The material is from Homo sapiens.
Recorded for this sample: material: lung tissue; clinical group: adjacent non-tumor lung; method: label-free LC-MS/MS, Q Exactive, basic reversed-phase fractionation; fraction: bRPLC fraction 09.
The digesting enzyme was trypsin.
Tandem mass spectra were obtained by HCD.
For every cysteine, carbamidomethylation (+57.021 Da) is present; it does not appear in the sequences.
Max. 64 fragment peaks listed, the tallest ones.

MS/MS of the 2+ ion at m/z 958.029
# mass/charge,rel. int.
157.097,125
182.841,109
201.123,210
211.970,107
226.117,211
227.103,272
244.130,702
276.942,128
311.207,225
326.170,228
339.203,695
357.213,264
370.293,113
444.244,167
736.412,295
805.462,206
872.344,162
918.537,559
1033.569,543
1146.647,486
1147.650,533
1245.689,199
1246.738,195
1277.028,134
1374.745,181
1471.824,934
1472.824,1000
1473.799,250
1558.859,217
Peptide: (carb)-LSLSPEVLDLTSNSLKR (99%)
Modified residues: carbamylation on the N-terminus
Matched intensity: 83%
Backbone bonds with an ion: 9 of 16
Protein match: Laminin subunit alpha-3 (LAMA3, Q16787)
Location: 2904-2920
Protein's organism: Homo sapiens
Order not shown by the fragments: E6-V7, T11-R17
Peak assignments:
b1	157.097
internal-SL	201.123
b2-18	226.117
internal-PE	227.103
b2	244.130
internal-PEV	326.170
b3-18	339.203
b3	357.213
b4	444.244
y13(2+)	736.412
y7	805.462
y8	918.537
y9	1033.569
y10	1146.647
y10+i	1147.650
y12	1374.745
y13	1471.824
y13+i	1472.824
y14	1558.859